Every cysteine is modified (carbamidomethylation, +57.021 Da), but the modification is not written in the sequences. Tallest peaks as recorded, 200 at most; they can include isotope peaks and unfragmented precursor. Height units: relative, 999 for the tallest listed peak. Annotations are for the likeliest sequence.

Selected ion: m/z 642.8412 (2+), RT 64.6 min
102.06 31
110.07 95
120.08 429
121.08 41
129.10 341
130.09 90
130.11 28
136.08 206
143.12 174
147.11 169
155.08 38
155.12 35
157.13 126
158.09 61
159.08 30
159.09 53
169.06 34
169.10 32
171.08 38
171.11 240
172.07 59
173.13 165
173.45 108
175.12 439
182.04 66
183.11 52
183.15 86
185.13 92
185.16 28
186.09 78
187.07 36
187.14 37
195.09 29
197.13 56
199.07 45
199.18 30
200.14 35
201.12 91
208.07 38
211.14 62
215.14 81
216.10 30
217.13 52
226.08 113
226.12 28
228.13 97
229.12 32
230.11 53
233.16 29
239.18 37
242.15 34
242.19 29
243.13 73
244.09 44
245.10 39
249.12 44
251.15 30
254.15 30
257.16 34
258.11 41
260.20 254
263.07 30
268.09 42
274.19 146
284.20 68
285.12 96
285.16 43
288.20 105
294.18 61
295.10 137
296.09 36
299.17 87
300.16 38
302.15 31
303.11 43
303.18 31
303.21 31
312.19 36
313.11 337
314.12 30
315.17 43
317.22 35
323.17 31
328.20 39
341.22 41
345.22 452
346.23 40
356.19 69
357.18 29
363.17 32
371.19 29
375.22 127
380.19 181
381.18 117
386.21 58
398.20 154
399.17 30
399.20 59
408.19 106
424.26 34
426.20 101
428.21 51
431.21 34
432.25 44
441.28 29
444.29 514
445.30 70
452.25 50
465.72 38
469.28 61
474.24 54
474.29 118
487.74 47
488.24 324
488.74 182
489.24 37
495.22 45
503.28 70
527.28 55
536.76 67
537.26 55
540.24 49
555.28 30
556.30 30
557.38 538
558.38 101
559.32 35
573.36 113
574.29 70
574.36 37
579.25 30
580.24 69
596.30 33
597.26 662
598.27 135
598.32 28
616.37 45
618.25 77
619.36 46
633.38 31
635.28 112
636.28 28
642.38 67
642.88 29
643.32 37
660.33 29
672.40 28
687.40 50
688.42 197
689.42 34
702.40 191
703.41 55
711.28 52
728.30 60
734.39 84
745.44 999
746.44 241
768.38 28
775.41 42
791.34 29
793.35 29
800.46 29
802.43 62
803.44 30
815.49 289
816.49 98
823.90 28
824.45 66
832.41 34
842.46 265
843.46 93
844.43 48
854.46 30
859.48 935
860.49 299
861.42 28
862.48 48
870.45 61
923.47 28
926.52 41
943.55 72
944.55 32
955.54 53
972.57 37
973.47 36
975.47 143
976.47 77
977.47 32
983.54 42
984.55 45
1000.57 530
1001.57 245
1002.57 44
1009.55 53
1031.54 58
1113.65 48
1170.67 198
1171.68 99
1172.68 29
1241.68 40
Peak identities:
175.12: y(1)
274.19: y(2)
345.22: y(3)
444.29: y(4)
557.38: y(5)
688.42: y(6)
745.44: y(7)
859.48: y(8)
972.57: y(9)
226.08: b(2)
313.11: b(3)
426.20: b(4)
540.24: b(5)
597.26: b(6)
728.30: b(7)
158.09: y(1)-NH3
257.16: y(2)-NH3
328.20: y(3)-NH3
842.46: y(8)-NH3
955.54: y(9)-NH3
208.07: b(2)-H2O
295.10: b(3)-H2O
296.09: b(3)-NH3
408.19: b(4)-H2O
579.25: b(6)-H2O
580.24: b(6)-NH3
711.28: b(7)-NH3
285.12: a(3)
398.20: a(4)
172.07: internal NG
173.13: internal SL-CO
183.11: internal SL-H2O
200.14: internal LN-CO
201.12: internal SL
228.13: internal LN
285.16: internal LNG
302.15: internal GMI
303.11: internal NGM
315.17: internal NSL
314.12: b(3) isotope
346.23: y(3) isotope
445.30: y(4) isotope
558.38: y(5) isotope
598.27: b(6) isotope
689.42: y(6) isotope
746.44: y(7) isotope
843.46: y(8)-NH3 isotope
860.49: y(8) isotope
Likeliest peptide: (pyro)-QNSLNGMIVAVR
Reliability: high, 99%
Mods: cyclisation to pyroglutamate on the N-terminus
Chemical formula: C54H93N17O17S
Monoisotopic mass: 1283.6656 Da
Cleavages seen: 10 of 11
Source protein: 2,3,4,5-tetrahydropyridine-2,6-dicarboxylate N-succinyltransferase (dapD, A0AA86E3B5)
Position in protein: 382-393
Protein's organism: Sulfurospirillum multivorans
Likely also present: IGIGQLEVVDLK (2+), giving y(1) 147.11, b(2) 171.11, y(2) 260.20, b(3) 284.20, b(4) 341.22, y(3) 375.22, b(5) 469.28, y(4) 474.29, y(5) 573.36, y(6) 702.40, y(7) 815.49, y(8) 943.55, y(9) 1000.57, y(10) 1113.65, y(11) 1170.67

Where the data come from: Species listed for the study: Sulfurospirillum multivorans and Sulfurospirillum cavolei NBRC 109482. Digestion enzyme: trypsin. MS/MS on Orbitrap Fusion, fragmentation by HCD.